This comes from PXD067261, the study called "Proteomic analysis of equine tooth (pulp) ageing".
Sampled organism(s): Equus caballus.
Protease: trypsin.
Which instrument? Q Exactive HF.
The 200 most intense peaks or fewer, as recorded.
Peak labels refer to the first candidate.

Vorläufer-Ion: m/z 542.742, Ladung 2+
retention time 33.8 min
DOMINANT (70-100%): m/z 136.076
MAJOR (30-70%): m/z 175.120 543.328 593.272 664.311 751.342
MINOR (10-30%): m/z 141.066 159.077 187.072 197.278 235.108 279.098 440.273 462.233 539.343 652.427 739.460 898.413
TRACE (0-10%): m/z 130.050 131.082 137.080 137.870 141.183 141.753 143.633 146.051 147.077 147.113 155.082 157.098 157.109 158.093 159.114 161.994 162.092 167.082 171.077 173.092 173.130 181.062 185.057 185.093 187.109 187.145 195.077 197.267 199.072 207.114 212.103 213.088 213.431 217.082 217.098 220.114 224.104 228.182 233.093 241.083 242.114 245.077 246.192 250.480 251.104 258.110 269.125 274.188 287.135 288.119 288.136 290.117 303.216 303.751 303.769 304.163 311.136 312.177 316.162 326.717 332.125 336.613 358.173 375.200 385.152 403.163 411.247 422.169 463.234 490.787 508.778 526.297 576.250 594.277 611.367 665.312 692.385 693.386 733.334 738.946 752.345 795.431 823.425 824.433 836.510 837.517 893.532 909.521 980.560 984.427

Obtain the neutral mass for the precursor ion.
1083.469 Da, which is the difference m/z − 1.00728 multiplied by 2.

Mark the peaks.
mz,ion
157.109,y_1-H2O
158.093,y_1-NH3
159.077,a_2
175.120,y_1
187.072,b_2
287.135,y_2-NH3
288.119,int(SAE)
290.117,int(SAM)
304.163,y_2
358.173,y_3-NH3
375.200,y_3
403.163,b_4-H2O
462.233,y_4
463.234,y_4 isotope
576.250,y_5-NH3
593.272,y_5
594.277,y_5 isotope
664.311,y_6
665.312,y_6 isotope
733.334,y_7-H2O
751.342,y_7
752.345,y_7 isotope
898.413,y_8

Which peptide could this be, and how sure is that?
1. ADFSAMSAER (high)

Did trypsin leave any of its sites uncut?
No site was missed.

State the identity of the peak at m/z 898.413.
Identity of m/z 898.413: y_8 - the last 8 residues (FSAMSAER), charge 1+.

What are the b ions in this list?
b2.